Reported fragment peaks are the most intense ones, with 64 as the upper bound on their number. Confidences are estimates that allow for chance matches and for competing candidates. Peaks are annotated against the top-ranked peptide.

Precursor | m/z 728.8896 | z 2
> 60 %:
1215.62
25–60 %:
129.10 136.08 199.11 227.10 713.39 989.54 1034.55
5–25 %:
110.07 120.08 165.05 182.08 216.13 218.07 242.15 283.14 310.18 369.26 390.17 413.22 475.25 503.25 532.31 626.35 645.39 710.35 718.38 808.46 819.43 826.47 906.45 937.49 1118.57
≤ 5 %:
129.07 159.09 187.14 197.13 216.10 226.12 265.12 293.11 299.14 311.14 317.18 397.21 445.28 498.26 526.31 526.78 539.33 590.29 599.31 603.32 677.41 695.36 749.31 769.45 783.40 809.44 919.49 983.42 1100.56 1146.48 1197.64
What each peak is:
1215.62  y10+
989.54  y8+
227.10  internal-PE
136.08  immonium Y
199.11  internal-PE-CO
713.39  y6+
390.17  internal-PEY
826.47  y7+
1118.57  y9+
182.08  y1+
216.13  internal-SK
242.15  b3+
808.46  y7-H2O+
503.25  internal-LPEY
310.18  y2+
718.38  internal-PEYLSK
626.35  y5+
498.26  y4+
397.21  y3+
590.29  internal-PEYLS
129.07  b2+
317.18  internal-SKT
809.44  y7-NH3+
1100.56  y9-H2O+
445.28  internal-KTSK
293.11  internal-EY
599.31  y10-H2O++
265.12  internal-EY-CO
Best match: AGLPEYLSKTSKY
Probability correct: 99%
Runners-up: -
PTMs: none
Calculated monoisotopic mass: 1455.7609 Da
Precursor mass error: +2.5 ppm
Share of listed intensity explained: 67%
Protein match: Transient receptor potential cation channel subfamily V member 2 (TRPV2, Q9Y5S1)
Protein positions: 92-104
Taxon: Homo sapiens
Observed mass: 1455.765 Da

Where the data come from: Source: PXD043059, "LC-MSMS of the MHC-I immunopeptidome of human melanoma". In terms of species, the sample is from Homo sapiens. Sample details: extract: MHC class I immunoprecipitated peptides. Enzyme: none (no digestion step). The instrument in this experiment was orbitrap.